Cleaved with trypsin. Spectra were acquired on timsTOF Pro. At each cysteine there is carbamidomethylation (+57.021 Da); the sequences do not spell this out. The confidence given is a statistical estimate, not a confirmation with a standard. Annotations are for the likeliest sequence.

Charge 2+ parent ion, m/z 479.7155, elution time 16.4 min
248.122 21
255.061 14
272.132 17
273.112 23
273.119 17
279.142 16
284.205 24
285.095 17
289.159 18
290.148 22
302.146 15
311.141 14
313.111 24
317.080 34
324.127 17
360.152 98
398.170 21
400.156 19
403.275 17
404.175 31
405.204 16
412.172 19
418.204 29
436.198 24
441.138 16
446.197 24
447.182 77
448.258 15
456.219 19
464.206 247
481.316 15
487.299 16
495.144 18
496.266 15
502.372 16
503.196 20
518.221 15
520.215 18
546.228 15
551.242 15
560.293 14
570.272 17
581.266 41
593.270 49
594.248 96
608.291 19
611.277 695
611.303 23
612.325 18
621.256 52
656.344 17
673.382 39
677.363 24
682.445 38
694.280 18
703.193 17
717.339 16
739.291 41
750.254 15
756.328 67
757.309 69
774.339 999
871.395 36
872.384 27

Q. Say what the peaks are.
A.
| m/z | ion |
|---|---|
| 290.148 | y2 +DR |
| 464.206 | y4 +SS |
| 611.277 | y5 +F |
| 774.339 | y6 +Y |
| 871.395 | y7 +P |
| 436.198 | y7 2+ |
| 272.132 | y2-H2O |
| 273.119 | y2-NH3 |
| 360.152 | y3-NH3 |
| 446.197 | y4-H2O |
| 447.182 | y4-NH3 |
| 593.270 | y5-H2O |
| 594.248 | y5-NH3 |
| 756.328 | y6-H2O |
| 757.309 | y6-NH3 |
| 311.141 | int YF |
| 398.170 | int YFS |

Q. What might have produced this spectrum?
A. SPYFSSDR, 99%

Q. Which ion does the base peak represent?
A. Peak m/z 774.339 -> y6: the last 6 residues (YFSSDR), charge 1+.

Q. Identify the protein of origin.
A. Alpha-2-macroglobulin-like (LOC113067880, A0A6P6MHE1, Carassius auratus), residues 456 to 463; it is shared, with other genes numbering 1.

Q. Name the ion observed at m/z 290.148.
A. The signal at m/z 290.148 corresponds to y2, namely the last 2 residues (DR), charge 1+.